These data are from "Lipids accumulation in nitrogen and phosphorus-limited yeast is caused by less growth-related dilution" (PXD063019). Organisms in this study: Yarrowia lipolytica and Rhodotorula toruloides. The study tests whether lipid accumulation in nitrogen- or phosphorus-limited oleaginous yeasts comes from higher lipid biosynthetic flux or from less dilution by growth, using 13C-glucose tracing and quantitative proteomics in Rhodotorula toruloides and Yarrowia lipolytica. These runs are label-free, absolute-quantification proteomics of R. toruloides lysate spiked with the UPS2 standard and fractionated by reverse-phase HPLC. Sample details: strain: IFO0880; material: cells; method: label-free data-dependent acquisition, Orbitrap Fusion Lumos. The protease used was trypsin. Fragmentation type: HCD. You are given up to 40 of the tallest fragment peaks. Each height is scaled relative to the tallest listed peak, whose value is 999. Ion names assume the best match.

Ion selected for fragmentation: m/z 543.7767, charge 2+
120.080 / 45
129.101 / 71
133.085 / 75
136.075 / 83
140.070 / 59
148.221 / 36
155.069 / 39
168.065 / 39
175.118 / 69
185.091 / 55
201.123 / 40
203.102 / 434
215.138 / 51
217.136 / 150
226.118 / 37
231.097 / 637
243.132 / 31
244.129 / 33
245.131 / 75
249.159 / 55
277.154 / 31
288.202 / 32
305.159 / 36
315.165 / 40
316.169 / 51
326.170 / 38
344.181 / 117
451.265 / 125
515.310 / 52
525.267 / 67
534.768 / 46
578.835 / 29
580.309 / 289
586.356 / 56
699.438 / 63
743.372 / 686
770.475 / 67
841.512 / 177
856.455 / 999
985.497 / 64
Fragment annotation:
mz,ion
175.118,y1
288.202,y2
451.265,y3
580.309,y4
743.372,y5
856.455,y6
985.497,y7
231.097,b2
344.181,b3
326.170,b3-H2O
203.102,a2
534.768,precursor-H2O(2+)
215.138,EL-CO internal
243.132,EL internal
249.159,LY-CO internal
277.154,LY internal
136.075,Imm-Y
ID: TELYEYLR
Match confidence: 99%
Mods: none
Elemental formula: C50H75N11O16
Calculated monoisotopic mass: 1085.5393 Da
Error: -0.4 ppm
Matched intensity: 73%
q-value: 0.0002
Neutral mass: 1085.539 Da
Stretches of unproven order: none